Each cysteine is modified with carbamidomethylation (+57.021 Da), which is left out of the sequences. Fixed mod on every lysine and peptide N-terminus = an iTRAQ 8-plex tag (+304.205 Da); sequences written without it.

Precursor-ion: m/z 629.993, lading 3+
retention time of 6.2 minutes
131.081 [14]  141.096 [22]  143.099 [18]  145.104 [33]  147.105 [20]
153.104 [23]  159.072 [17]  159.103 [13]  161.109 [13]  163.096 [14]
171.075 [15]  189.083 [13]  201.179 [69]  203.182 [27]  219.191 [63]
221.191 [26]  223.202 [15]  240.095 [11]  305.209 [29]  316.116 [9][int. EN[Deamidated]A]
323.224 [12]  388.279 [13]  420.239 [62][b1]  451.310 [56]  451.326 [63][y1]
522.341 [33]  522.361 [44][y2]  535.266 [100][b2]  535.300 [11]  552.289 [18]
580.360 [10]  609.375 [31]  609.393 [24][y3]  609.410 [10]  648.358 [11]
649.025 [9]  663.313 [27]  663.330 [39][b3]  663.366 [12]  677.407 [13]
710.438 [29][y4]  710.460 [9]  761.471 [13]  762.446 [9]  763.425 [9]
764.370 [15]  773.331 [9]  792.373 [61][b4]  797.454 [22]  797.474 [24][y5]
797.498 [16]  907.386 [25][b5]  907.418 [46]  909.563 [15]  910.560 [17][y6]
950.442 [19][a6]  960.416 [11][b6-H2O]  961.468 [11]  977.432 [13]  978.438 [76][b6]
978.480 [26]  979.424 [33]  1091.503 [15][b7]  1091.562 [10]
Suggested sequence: DDQEN[Deamidated]ALSTSAK (0.99)
Modified residues: deamidation on N5
Formula: C64[13C]14H130N20[15N]2O31
Explained intensity: 39%
Observed mass: 1886.957 Da
Order not shown by the fragments: none

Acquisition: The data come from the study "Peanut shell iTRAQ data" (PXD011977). The sample material stems from Arachis hypogaea. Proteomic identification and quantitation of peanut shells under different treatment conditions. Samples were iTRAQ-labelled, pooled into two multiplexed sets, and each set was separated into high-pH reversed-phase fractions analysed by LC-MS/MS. Proteins were cut into peptides with trypsin. MS/MS acquired on TripleTOF 5600.